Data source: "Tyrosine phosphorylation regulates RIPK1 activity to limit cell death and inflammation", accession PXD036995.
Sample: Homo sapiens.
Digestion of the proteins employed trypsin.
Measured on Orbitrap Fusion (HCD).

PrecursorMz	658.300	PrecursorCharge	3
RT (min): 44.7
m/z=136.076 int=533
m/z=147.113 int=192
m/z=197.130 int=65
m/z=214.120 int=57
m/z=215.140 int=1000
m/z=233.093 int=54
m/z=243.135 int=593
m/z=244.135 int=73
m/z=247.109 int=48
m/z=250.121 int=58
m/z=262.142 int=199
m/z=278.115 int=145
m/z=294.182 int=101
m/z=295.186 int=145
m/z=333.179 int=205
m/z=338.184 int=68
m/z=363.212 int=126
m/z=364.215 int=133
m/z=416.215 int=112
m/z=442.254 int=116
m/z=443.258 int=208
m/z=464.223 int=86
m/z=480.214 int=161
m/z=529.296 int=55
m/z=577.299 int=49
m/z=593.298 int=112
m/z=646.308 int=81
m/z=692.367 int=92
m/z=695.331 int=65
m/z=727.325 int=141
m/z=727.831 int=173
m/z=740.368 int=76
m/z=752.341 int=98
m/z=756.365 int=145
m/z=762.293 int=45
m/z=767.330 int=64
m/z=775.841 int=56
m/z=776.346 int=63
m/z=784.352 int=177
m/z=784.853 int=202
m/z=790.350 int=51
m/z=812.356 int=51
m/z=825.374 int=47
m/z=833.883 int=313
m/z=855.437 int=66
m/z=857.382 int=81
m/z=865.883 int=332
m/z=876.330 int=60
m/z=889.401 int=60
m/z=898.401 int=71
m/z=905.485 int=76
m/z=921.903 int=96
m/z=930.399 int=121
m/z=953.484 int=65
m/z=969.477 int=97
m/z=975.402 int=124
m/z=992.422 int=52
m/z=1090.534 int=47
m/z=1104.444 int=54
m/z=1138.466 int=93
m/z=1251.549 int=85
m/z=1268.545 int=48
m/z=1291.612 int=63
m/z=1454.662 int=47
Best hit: LEYNYN(-nh3)SHNVYIM(ox)ADK
ID confidence: 0.60
Lower-ranked matches: LEYN(-nh3)YNSHNVYIM(ox)ADK [0.05]
Neutral mass: 1971.878 Da
Fragment assignments (top candidate): 136.076: immonium Y; 147.113: y(1)+; 214.120: NV internal; 215.140: a(2)+; 243.135: b(2)+; 250.121: YN-CO internal; 262.142: y(2)+; 278.115: YN internal; 333.179: y(3)+; 416.215: y(4)-CH4SO+; 480.214: y(4)+; 593.298: y(5)+; 692.367: y(6)-CH4SO+; 695.331: y(12)-CH4SO++; 727.325: y(12)++; 727.831: y(12)++ 13C; 756.365: y(6)+; 775.841: y(13)-NH3++; 776.346: y(13)-NH3++ 13C; 784.352: y(13)++; 784.853: y(13)++ 13C; 812.356: b(13)-NH3++; 833.883: y(14)-CH4SO++; 855.437: y(7)+; 865.883: y(14)++; 898.401: y(15)-CH4SO++; 930.399: y(15)++; 969.477: y(8)+